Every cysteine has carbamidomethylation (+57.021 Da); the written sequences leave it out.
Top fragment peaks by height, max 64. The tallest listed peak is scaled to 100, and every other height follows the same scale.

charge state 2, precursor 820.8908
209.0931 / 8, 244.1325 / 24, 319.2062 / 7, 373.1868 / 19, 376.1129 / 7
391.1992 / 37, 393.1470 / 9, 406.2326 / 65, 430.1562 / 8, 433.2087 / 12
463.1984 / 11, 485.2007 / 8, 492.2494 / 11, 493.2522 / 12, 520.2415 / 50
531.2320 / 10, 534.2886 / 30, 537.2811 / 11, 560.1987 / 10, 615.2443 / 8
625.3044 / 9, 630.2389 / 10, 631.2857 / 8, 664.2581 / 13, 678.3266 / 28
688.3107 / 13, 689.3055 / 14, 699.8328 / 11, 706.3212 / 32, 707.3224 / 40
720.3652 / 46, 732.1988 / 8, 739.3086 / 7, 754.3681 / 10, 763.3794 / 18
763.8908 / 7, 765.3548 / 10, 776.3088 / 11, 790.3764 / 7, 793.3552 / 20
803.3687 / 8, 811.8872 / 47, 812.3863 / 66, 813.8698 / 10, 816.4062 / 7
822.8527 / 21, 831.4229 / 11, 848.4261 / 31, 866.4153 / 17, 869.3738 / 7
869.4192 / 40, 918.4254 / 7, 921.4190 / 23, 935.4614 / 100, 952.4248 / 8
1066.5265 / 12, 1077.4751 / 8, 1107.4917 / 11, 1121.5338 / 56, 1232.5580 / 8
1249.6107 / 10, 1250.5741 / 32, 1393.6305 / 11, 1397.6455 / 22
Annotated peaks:
mz,ion
406.23,y(4)
534.29,y(5) +Q
720.37,y(6) +W
848.43,y(7) +Q
935.46,y(8) +S
1121.53,y(9) +W
1250.57,y(10) +E
1397.65,y(11) +F
763.38,y(12)(2+) +K
244.13,b(2) +DK
391.20,b(3) +F
520.24,b(4) +E
706.32,b(5) +W
793.36,b(6) +S
921.42,b(7) +Q
1107.49,b(8) +W
1393.63,b(11) +QSA
918.43,y(8)-NH3
1232.56,y(10)-H2O
754.37,y(12)-H2O(2+)
373.19,b(3)-H2O
688.31,b(5)-H2O
689.31,b(5)-NH3
492.25,a(4)
678.33,a(5)
765.35,a(6)
811.89,prec-H2O(2+)
812.39,prec-NH3(2+)
463.20,internal FEW
Top hit: DKFEWSQWQSATK (high, 99%)
PTMs: none
Molecular formula: C75H105N19O23
Monoisotopic mass: 1639.7631 Da
Bonds covered: 10 of 12
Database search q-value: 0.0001
Neutral mass: 1639.767 Da
Residues the ladder does not order: S10-A11, T12-K13

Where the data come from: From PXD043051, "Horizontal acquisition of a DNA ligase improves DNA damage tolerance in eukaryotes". Sampled organism(s): Adineta vaga. Sample conditions: material: whole animal soluble protein extract. Proteolytic enzyme: trypsin. Run on timsTOF Pro.